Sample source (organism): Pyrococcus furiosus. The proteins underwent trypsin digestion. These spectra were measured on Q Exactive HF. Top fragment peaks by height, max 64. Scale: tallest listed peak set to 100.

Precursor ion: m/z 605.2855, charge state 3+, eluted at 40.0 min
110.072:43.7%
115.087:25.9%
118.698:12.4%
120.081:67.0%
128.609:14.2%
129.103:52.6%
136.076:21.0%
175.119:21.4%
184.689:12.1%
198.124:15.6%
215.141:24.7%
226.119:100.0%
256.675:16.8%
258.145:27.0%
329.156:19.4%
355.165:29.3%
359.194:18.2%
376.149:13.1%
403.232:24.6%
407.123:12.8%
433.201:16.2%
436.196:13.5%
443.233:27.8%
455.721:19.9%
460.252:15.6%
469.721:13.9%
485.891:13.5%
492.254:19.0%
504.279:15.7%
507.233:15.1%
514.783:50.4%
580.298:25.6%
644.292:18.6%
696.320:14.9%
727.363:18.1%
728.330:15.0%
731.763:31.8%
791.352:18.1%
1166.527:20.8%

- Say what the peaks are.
  120.081 imm(F), 110.072 imm(H), 443.233 y5-CH4SO+, 258.145 b3+, 580.298 y6-CH4SO+, 175.119 y1+, 136.076 imm(Y), 644.292 y6+, 359.194 b4+, 727.363 y7-CH4SO+, 791.352 y7+, 507.233 y5+, 728.330 y12++, 696.320 b7-NH3+, 469.721 y8++, 436.196 y4+

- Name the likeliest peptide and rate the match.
  SGLTPQEYFFHAM[+15.9949]GGR 99%

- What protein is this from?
  DNA-directed RNA polymerase subunit Rpo1N (rpoA1, A0A5C0XPL7), residues 811 to 826 (not unique: other genes encoding it, 1).

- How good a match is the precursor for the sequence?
  Referenced to the computed m/z of 605.2824, the error is +5.1 ppm.

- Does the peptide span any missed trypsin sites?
  No.

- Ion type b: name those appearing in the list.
  b3 and b4.